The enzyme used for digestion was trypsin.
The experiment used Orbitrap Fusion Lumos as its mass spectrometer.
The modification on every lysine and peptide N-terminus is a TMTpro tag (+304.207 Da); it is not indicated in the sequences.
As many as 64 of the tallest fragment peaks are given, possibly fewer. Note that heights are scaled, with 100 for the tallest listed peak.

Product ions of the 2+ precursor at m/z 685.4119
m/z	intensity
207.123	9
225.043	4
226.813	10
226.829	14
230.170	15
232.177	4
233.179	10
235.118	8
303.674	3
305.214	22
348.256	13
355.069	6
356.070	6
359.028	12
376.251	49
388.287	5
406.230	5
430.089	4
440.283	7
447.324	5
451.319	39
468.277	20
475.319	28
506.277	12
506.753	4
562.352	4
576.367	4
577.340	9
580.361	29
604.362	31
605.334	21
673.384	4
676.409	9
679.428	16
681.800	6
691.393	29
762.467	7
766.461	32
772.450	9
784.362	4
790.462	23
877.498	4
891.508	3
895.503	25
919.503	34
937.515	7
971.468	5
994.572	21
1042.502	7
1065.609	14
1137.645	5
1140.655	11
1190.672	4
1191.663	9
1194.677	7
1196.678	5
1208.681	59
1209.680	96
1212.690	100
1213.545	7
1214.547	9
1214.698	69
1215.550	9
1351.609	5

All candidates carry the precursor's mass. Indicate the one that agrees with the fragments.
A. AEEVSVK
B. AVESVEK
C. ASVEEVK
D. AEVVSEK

The peptide is AVESVEK (B). How many b and y ions does each candidate match? 4 for A, 12 for B, 7 for C and 8 for D.

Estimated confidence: high
Ions assigned: intact tag = 305.214, a1 = 348.256, b1 = 376.251, a2 = 447.324, y1 = 451.319, b2 = 475.319, y2-H2O = 562.352, a3 = 576.367, y2 = 580.361, b3 = 604.362, b4-H2O = 673.384, parent-H2O 2+ = 676.409, y3 = 679.428, b4 = 691.393, a5 = 762.467, y4 = 766.461, b5-H2O = 772.450, b5 = 790.462, y5-H2O = 877.498, a6 = 891.508, y5 = 895.503, b6 = 919.503, y6 = 994.572